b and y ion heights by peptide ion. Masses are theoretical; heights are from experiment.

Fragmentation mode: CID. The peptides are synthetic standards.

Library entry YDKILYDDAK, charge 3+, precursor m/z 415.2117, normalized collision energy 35
147.11   40 = y1
167.09   10 = y3++
218.15   460 = y2
224.61   20 = y4++
279.10   160 = b2
306.14   220 = y5++
317.18   160 = b5++
333.18   120 = y3
362.68   200 = y6++
398.72   240 = b6++
407.19   620 = b3
448.20   360 = y4
456.23   70 = b7++
483.27   380 = y8++
513.74   1000 = b8++
520.28   230 = b4
540.78   730 = y9++
549.26   40 = b9++
611.27   480 = y5
633.36   240 = b5
724.35   70 = y6
796.42   50 = b6
837.44   20 = y7

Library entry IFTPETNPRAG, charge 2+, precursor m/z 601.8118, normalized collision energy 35
261.16   220 = b2
362.21   390 = b3
400.23   190 = y4
421.21   350 = y8++
471.74   670 = y9++
514.27   60 = y5
528.78   70 = b9++
545.27   30 = y10++
564.30   70 = b10++
588.30   10 = b5
615.32   90 = y6
689.35   20 = b6
744.36   60 = y7
803.39   40 = b7
841.42   1000 = y8
942.46   360 = y9

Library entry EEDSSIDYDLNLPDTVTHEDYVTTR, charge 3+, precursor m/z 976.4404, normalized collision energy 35
561.26   10 = y9++
639.35   30 = y5
661.27   60 = b6
767.36   290 = y13++
776.29   20 = b7
823.90   180 = y14++
880.93   170 = y15++
883.42   20 = y7
937.47   170 = y16++
939.36   30 = b8
994.98   270 = y17++
1054.38   20 = b9
1076.51   310 = y18++
1121.52   20 = y9
1134.03   1000 = y19++
1167.47   20 = b10
1190.57   220 = y20++
1234.08   140 = y21++
1277.60   80 = y22++
1335.11   100 = y23++
1377.10   80 = b24++
1394.60   30 = b12
1533.72   20 = y13

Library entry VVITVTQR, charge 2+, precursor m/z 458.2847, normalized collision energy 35
175.12   80 = y1
199.14   420 = b2
303.18   70 = y2
312.23   170 = b3
359.22   260 = y6++
404.23   320 = y3
408.75   30 = y7++
413.28   100 = b4
503.29   180 = y4
512.34   140 = b5
604.34   470 = y5
613.39   30 = b6
717.43   1000 = y6
741.45   30 = b7
816.49   20 = y7

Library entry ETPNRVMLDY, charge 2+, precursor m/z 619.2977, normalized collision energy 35
182.08   239 = y1
231.10   43 = b2
297.11   217 = y2
410.19   130 = y3
414.71   22 = b7++
442.19   22 = b4
455.73   65 = y7++
471.25   43 = b8++
504.25   587 = y8++
528.76   1000 = b9++
541.23   109 = y4
554.78   43 = y9++
598.29   43 = b5
697.36   65 = b6
828.40   109 = b7
941.49   130 = b8
1007.50   109 = y8
1056.51   65 = b9

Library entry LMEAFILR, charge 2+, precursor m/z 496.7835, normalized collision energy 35
175.12   30 = y1
245.13   250 = b2
288.20   70 = y2
374.17   110 = b3
401.29   120 = y3
440.24   60 = y7++
445.21   100 = b4
548.36   200 = y4
592.28   50 = b5
619.39   240 = y5
705.36   40 = b6
748.44   1000 = y6
818.45   40 = b7
879.48   50 = y7

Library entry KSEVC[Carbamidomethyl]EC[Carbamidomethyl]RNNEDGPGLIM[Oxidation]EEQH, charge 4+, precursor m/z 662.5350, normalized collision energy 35
284.14   10 = y2
345.18   80 = b3
401.67   170 = y6++
413.18   40 = y3
458.22   30 = y7++
525.23   20 = b8++
526.88   10 = b13+++
535.25   80 = y9++
542.22   150 = y4
559.23   10 = b14+++
563.76   20 = y10++
578.24   110 = b15+++
585.60   10 = y15+++
604.28   20 = b5
615.93   100 = b16+++
621.28   30 = y11++
639.27   30 = b10++
653.63   70 = b17+++
689.26   590 = y5
702.64   190 = b18+++
703.79   60 = b11++
745.65   60 = b19+++
761.31   70 = b12++
788.67   50 = b20+++
789.82   170 = b13++
802.34   220 = y6
831.35   30 = b21+++
840.35   20 = y21+++
866.85   600 = b15++
915.42   110 = y7
923.40   1000 = b16++
972.45   30 = y8
979.94   260 = b17++
1053.46   30 = b18++

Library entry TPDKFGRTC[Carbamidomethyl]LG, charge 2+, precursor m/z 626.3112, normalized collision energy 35
199.11   47 = b2
314.13   165 = b3
349.15   24 = y3
442.23   212 = b4
450.20   24 = y4
452.24   35 = b8++
469.75   518 = y8++
527.26   670 = y9++
532.25   224 = b9++
575.79   494 = y10++
588.80   577 = b10++
589.30   388 = b5
606.30   47 = y5
663.32   565 = y6
802.42   71 = b7
810.39   1000 = y7
903.47   24 = b8
938.49   306 = y8
1053.51   118 = y9

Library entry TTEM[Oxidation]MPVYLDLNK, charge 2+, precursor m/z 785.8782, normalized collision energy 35
261.16   30 = y2
332.15   10 = b3
374.24   40 = y3
432.74   10 = y7++
479.18   60 = b4
481.27   40 = y8++
489.27   240 = y4
546.79   20 = y9++
602.35   190 = y5
610.22   200 = b5
620.31   50 = y10++
684.83   250 = y11++
707.27   20 = b6
735.35   50 = y12++
765.41   360 = y6
806.34   90 = b7
864.48   30 = y7
961.54   1000 = y8
969.41   70 = b8
1082.49   120 = b9
1092.58   260 = y9
1197.52   50 = b10
1239.61   120 = y10
1310.60   60 = b11
1368.65   50 = y11
1424.64   30 = b12

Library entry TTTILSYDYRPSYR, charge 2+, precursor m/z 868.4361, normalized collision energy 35
417.23   30 = b4
478.73   20 = y7++
522.27   200 = y4
530.32   30 = b5
560.26   10 = y8++
617.35   10 = b6
660.32   30 = y10++
678.37   20 = y5
716.86   30 = y11++
767.39   50 = y12++
781.38   40 = b13++
817.91   30 = y13++
841.43   1000 = y6
895.44   60 = b8
956.46   20 = y7
1119.52   10 = y8
1206.55   30 = y9
1214.61   160 = b10
1319.64   10 = y10
1533.77   10 = y12
1561.75   40 = b13

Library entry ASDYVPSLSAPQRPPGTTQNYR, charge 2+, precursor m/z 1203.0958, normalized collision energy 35
536.24   10 = b5
707.86   20 = y12++
720.32   20 = b7
743.38   20 = y13++
839.40   10 = y7
843.44   20 = y15++
935.48   100 = y17++
936.45   40 = y8
985.02   30 = y18++
1033.51   220 = y9
1034.51   120 = b20++
1066.55   1000 = y19++
1116.04   20 = b21++
1124.06   60 = y20++
1167.58   10 = y21++
1372.69   90 = b13
1469.74   20 = b14